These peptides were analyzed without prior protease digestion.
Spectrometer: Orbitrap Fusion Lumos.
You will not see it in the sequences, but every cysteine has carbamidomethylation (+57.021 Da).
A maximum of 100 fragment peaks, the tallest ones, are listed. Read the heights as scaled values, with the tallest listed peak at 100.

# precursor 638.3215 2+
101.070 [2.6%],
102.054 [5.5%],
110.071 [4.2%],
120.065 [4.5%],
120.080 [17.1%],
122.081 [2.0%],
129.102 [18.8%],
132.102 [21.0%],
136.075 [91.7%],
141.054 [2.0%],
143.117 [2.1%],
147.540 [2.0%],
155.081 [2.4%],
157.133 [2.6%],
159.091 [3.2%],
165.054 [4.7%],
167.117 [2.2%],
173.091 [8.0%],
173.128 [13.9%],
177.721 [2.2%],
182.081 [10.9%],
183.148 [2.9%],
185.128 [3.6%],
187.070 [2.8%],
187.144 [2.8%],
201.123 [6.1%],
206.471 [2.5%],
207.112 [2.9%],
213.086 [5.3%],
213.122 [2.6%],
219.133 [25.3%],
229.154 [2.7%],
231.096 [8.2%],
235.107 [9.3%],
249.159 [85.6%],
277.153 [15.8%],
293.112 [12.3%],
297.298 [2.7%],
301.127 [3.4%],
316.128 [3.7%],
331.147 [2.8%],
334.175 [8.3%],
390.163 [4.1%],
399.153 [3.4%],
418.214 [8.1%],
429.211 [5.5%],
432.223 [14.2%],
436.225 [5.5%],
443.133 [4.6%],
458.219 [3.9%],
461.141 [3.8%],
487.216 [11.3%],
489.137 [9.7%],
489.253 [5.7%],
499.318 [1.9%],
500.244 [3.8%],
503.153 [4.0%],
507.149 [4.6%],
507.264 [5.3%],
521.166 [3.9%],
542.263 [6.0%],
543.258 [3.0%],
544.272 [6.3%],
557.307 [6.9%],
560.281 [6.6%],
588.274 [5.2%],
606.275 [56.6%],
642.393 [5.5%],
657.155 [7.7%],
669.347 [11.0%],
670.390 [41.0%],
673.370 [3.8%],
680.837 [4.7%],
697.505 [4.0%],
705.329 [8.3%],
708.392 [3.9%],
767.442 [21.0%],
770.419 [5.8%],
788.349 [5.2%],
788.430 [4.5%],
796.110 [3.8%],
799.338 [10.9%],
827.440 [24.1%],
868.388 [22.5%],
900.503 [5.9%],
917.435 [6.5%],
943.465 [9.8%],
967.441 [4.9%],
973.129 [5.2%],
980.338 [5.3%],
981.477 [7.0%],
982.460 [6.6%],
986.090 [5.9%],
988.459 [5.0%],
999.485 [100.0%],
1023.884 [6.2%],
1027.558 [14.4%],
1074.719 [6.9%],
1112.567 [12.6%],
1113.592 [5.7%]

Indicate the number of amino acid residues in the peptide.
Number of residues: 11.

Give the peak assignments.
mz,ion
101.070,immonium Q
110.071,immonium H
132.102,y1
136.075,immonium Y
155.081,int GP
249.159,a2
277.153,b2
301.127,int HY
334.175,b3
432.223,y3
500.244,y9²⁺
543.258,y4-NH3
560.281,y4
673.370,y5
770.419,y6
827.440,y7
981.477,b9
982.460,y9-NH3
999.485,y9
1112.567,y10

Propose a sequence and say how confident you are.
YLGDGPLQHYI
Confidence in the match: 0.99
Lower-ranked matches: none in contention

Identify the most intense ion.
For m/z 999.485, the assignment is y9: the last 9 residues (GDGPLQHYI), charge 1+.